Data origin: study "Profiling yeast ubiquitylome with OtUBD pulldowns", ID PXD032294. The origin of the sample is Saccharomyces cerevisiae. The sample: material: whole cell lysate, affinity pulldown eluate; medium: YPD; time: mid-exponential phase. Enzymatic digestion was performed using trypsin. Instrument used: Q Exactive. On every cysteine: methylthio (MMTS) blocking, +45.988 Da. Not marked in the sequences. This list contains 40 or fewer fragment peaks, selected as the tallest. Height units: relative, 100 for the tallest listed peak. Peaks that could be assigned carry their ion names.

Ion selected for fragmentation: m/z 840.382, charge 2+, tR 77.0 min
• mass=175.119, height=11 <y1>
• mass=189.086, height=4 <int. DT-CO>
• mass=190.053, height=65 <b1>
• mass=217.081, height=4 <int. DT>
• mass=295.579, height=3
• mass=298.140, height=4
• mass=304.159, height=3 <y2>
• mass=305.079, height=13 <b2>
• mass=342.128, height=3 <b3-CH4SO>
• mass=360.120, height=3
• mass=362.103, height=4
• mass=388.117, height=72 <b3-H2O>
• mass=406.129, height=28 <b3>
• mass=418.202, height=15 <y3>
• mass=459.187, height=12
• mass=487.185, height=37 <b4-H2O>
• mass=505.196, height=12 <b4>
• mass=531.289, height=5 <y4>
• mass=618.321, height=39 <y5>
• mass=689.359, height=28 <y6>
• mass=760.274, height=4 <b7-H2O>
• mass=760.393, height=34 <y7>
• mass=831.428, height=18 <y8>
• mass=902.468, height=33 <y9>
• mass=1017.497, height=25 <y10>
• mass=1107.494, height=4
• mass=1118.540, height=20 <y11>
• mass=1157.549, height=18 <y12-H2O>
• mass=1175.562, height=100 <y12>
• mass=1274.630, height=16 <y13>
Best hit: [Acetyl]-M[Oxidation]DTVGTDAAAASINER, probability 0.99
Theoretical neutral mass: 1678.7468 Da
Matched intensity: 95%
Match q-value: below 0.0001
Observed mass: 1678.749 Da
Residues whose order the peaks leave open: none